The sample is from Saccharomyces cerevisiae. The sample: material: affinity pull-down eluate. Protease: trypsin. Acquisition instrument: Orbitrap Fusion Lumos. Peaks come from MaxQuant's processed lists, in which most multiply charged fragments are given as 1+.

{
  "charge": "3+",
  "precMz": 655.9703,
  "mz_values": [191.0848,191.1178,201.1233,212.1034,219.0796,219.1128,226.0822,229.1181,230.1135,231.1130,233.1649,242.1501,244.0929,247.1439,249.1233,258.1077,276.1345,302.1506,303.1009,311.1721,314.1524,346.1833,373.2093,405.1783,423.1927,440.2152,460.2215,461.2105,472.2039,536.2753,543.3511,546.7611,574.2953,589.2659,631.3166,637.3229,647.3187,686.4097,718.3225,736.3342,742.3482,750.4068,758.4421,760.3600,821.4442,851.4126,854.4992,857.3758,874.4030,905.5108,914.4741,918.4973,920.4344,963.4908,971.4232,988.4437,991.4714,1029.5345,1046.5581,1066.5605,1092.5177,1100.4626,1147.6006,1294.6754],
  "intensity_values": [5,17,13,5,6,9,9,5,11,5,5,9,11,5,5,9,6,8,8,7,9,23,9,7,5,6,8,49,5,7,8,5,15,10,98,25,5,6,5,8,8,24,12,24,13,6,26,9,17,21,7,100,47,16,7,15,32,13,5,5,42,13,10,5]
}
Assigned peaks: 631.32 = y6, 461.21 = y4, 760.36 = y7, 346.18 = y3, 874.40 = y8, 574.30 = y5, 988.44 = y9, 1100.46 = y10-NH3, 589.27 = b5, 314.15 = b3-H2O, 857.38 = y8-NH3, 742.35 = y7-H2O, 460.22 = b4, 736.33 = b6, 971.42 = y9-NH3, 405.18 = int(QEF), 219.08 = b2, 191.08 = a2, 718.32 = b6-H2O
Top hit: MSLQEFLENNEGIDNGR
Confidence: 99%
Modifications: none
Formula: C81H128N24O31S
Calculated monoisotopic mass: 1964.8898 Da
Mass error: -0.4 ppm
From protein: ADP-ribosylation factor guanine nucleotide-exchange factor SEC7 (SEC7, P11075)
Protein's organism: Saccharomyces cerevisiae